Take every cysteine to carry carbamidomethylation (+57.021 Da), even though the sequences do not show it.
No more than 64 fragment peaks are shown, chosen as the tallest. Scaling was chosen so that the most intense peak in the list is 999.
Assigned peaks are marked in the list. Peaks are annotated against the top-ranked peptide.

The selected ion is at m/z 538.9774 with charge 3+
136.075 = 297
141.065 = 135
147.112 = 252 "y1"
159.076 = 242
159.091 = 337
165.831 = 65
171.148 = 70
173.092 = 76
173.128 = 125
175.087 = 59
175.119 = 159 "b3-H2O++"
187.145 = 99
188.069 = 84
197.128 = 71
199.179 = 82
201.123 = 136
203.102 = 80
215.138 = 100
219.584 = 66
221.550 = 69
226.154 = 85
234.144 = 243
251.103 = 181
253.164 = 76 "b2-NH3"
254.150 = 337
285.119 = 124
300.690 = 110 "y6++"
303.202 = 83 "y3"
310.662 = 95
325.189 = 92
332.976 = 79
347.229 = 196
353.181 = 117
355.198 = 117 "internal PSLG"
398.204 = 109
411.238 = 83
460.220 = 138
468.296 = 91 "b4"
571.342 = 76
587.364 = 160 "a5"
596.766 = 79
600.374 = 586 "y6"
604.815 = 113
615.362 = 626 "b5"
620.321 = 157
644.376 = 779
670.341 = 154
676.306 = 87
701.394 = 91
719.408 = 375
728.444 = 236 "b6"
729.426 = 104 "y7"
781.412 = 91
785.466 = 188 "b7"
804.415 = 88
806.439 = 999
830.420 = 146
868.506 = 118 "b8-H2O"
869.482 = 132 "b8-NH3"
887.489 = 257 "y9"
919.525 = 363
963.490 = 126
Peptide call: IRPTFIGTEPSLGVK
Confidence: 99%
Monoisotopic mass: 1613.9141 Da | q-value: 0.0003 | Protein match: Branched-chain-amino-acid aminotransferase, cytosolic (BCAT1, P54687) | Protein positions: 162-176 | Precursor neutral mass: 1613.910 Da

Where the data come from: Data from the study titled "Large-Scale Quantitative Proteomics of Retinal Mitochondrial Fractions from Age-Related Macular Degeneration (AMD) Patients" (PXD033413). Origin (species): Homo sapiens. The protease used was trypsin. Instrument of acquisition: Orbitrap Fusion Lumos.